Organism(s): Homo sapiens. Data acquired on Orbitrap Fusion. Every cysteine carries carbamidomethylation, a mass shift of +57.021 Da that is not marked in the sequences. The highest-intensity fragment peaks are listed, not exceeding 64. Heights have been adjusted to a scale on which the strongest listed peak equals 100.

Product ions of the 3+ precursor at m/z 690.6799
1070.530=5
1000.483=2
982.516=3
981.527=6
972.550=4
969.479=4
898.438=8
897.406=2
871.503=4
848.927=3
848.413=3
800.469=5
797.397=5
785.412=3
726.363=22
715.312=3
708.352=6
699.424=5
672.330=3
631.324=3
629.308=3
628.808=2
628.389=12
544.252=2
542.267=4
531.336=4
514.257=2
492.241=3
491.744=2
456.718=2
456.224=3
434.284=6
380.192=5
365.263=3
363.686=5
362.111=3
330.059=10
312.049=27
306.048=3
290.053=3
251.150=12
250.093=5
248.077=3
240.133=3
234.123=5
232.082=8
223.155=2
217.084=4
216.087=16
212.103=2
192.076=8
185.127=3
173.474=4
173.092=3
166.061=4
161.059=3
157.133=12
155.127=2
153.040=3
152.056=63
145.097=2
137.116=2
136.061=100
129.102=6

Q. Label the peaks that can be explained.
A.
155.127 y1 +K(+8)
365.263 y3 +PL
629.308 y5 +PS(ph)
726.363 y6 +P
363.686 y6 2+
797.397 y7 +A
898.438 y8 +T
969.479 y9 +A
1070.530 y10 +T
251.150 b2 +IH
380.192 b3 +E
631.324 b5 +K(+8)D
1000.483 b9
137.116 y1-H2O
434.284 y4-H3PO4
514.257 y4-H2O
531.336 y5-H3PO4
628.389 y6-H3PO4
708.352 y6-H2O
699.424 y7-H3PO4
800.469 y8-H3PO4
871.503 y9-H3PO4
972.550 y10-H3PO4
456.224 b8-H2O 2+
456.718 b8-NH3 2+
491.744 b9-H2O 2+
492.241 b9-NH3 2+
542.267 b10-H2O 2+
628.808 b12-NH3 2+
223.155 a2
362.111 internal PPS(ph)

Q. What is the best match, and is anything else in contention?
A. IHEK(+8)DPNSATATAPPS(ph)PLK(+8) (prob. 0.99)